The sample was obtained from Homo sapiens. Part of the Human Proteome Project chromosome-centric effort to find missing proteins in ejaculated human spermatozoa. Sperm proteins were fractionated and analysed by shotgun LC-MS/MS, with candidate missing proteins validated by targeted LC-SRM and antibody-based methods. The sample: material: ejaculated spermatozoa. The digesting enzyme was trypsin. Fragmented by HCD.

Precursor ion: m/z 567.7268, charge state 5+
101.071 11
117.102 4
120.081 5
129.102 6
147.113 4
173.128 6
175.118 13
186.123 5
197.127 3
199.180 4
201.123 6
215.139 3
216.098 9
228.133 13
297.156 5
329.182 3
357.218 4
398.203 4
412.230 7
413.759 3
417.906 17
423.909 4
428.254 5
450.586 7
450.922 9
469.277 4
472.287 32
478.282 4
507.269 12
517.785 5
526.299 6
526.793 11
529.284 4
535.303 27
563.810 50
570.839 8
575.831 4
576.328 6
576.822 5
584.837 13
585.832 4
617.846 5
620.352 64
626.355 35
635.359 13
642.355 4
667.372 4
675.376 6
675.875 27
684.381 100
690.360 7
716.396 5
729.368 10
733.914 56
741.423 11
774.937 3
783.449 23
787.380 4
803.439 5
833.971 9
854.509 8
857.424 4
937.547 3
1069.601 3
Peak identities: 175.118: y1, 472.287: y4, 729.368: y6, 857.424: y7, 507.269: y8(2+), 563.810: y9(2+), 620.352: y10(2+), 684.381: y11(2+), 733.914: y12(2+), 783.449: y13(2+), 833.971: y14(2+), 642.355: b5, 741.423: b6, 854.509: b7, 478.282: b8(2+), 1069.601: b9, 535.303: b9(2+), 584.837: b10(2+), 635.359: b11(2+), 423.909: b11(3+), 228.133: y4-17(2+), 675.376: y11-18(2+), 774.937: y13-17(2+), 937.547: b8-18, 469.277: b8-18(2+), 526.299: b9-18(2+), 526.793: b9-17(2+), 575.831: b10-18(2+), 576.328: b10-17(2+), 626.355: b11-18(2+), 173.128: int VT-28, 197.127: int PV, 201.123: int VT, 215.139: int LT, 216.098: int TN, 329.182: int LTN, 101.071: imm Q
Ranked matches:
  (ac)-SKRDIVLTNVTVVQLLRQPC(cam)PVTR, 99%
Calculated monoisotopic mass: 2833.5960 Da
Bonds covered: 16 of 23
Source protein: Glyceraldehyde-3-phosphate dehydrogenase, testis-specific (GAPDHS, O14556)
Protein positions: 2-25
Organism: Homo sapiens
Precursor neutral mass: 2833.598 Da